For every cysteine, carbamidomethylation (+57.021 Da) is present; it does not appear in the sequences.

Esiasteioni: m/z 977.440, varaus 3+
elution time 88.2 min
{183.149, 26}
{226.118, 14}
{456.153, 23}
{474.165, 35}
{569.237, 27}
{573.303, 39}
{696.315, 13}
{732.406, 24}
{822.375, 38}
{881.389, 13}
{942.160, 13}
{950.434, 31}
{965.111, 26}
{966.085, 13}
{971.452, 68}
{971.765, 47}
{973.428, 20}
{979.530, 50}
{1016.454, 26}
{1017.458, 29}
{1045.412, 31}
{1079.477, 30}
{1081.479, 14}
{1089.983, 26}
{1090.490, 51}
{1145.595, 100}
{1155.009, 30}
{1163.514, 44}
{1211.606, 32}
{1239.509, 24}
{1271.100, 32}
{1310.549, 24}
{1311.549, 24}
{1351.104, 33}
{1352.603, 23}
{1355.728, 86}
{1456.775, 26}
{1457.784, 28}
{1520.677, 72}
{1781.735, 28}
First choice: QTCTLFFSWHTPLACEQATECSVR picked at isotope +1 (toss-up); or Q[Deamidated]TCTLFFSWHTPLACEQATECSVR (long shot)
A deamidated peptide is hard to tell from a heavier isotope of the unmodified one.
Species: Homo sapiens
Precursor neutral mass: 2929.298 Da (M+1 peak)
Marked peaks under the best match: 1520.677 (y13), 1090.490 (b18^2+ iso1), 1163.514 (y19^2+), 822.375 (y7), 474.165 (b4-NH3), 950.434 (y8), 1155.009 (y19-NH3^2+), 1079.477 (y9), 1089.983 (b18^2+), 1016.454 (y17^2+), 1239.509 (y10), 1311.549 (y11 iso1), 1310.549 (y11), 1081.479 (b18-NH3^2+), 696.315 (b11-H2O^2+), 881.389 (b7-NH3)

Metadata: Sample: Homo sapiens. Conditions of this sample: strain: U87 glioma cell line; genotype: EGFRvIII mutant; extract: phosphotyrosine immunoprecipitation. Peptides were produced with trypsin as the protease. Fragmentation method: HCD.